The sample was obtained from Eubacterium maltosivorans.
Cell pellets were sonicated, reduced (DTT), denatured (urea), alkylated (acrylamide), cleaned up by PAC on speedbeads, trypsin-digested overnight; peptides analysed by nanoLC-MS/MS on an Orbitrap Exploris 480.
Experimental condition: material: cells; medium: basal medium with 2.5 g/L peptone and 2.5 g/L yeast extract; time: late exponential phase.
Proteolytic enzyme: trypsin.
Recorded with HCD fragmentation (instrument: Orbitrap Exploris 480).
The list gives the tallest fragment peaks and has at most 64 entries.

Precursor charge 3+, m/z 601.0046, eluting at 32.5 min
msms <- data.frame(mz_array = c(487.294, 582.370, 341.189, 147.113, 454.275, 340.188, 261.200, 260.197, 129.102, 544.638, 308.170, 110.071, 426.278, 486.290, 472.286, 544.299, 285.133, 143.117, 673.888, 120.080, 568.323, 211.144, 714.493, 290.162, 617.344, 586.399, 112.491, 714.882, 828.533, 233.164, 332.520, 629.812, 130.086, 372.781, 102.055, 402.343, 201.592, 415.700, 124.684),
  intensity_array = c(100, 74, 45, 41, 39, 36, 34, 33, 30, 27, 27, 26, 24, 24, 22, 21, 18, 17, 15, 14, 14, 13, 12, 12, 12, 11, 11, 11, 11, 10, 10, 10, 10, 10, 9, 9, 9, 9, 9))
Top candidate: GIHFLFEENKVNLIK - 99%
Elemental formula: C85H133N21O22; Calculated mass: 1799.9934 Da; Intensity explained: 39%; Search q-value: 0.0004; Protein's organism: Eubacterium maltosivorans; Precursor neutral mass: 1799.992 Da
Peak identities: y1 = 147.113, y2 = 260.197, y1-H2O = 129.102, y13^3 M+1 = 544.638, b3 = 308.170, imm(H) = 110.071, y13^3 = 544.299, a2 = 143.117, y11^2 = 673.888, imm(F) = 120.080, b5 = 568.323, y6 = 714.493, b3-H2O = 290.162, y10^2 = 617.344, y5 = 586.399, y7 = 828.533, y1-NH3 = 130.086, imm(E) = 102.055